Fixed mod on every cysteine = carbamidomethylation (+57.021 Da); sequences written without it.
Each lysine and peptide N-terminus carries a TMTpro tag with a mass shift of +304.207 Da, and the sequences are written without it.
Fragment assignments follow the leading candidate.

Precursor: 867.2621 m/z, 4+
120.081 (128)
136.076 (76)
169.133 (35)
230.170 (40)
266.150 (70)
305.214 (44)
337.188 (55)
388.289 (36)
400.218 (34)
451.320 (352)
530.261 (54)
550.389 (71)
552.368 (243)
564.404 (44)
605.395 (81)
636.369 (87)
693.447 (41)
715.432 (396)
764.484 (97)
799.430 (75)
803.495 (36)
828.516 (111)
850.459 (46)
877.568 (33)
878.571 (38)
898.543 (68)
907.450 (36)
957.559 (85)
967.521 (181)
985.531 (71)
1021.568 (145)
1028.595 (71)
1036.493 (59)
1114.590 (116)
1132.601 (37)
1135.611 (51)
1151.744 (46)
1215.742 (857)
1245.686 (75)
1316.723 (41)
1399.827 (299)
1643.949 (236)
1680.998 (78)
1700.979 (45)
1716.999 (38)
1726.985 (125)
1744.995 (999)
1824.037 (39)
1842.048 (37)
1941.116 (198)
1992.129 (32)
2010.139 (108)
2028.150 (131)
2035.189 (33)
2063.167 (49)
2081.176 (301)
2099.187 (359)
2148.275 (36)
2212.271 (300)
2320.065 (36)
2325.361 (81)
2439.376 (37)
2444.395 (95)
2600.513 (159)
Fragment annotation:
| m/z | ion |
|---|---|
| 451.320 | y1+ |
| 552.368 | y2+ |
| 715.432 | y3+ |
| 828.516 | y4+ |
| 957.559 | y5+ |
| 1028.595 | y6+ |
| 636.369 | b3+ |
| 1215.742 | b5+ |
| 1399.827 | b7+ |
| 1643.949 | b9+ |
| 1744.995 | b10+ |
| 1842.048 | b11+ |
| 1941.116 | b12+ |
| 2028.150 | b13+ |
| 2099.187 | b14+ |
| 2212.271 | b15+ |
| 2325.361 | b16+ |
| 1151.744 | b5-CH4SO+ |
| 1680.998 | b10-CH4SO+ |
| 1726.985 | b10-H2O+ |
| 1824.037 | b11-H2O+ |
| 2010.139 | b13-H2O+ |
| 2035.189 | b14-CH4SO+ |
| 2081.176 | b14-H2O+ |
| 2148.275 | b15-CH4SO+ |
| 1716.999 | a10+ |
| 530.261 | PSPFT internal |
| 120.081 | immonium F |
| 136.076 | immonium Y |
| 305.214 | intact tag |
Ranking: {"AM[Oxidation]IFKPSPFTPVSALLLAEIYTK": 0.99}
Intensity explained: 73%; Cleavages seen: 17 of 22; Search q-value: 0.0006; Protein: 4-trimethylaminobutyraldehyde dehydrogenase (Aldh9a1, Q9JLJ3); Protein's organism: Rattus norvegicus

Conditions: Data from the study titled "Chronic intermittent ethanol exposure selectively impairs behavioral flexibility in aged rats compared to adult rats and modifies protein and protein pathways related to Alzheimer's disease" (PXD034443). Species: Rattus norvegicus. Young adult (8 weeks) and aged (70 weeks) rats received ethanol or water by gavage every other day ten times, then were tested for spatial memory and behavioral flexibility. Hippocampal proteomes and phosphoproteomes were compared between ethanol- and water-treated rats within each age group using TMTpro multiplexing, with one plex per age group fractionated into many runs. Digestion: trypsin. The spectra were recorded on Q Exactive HF.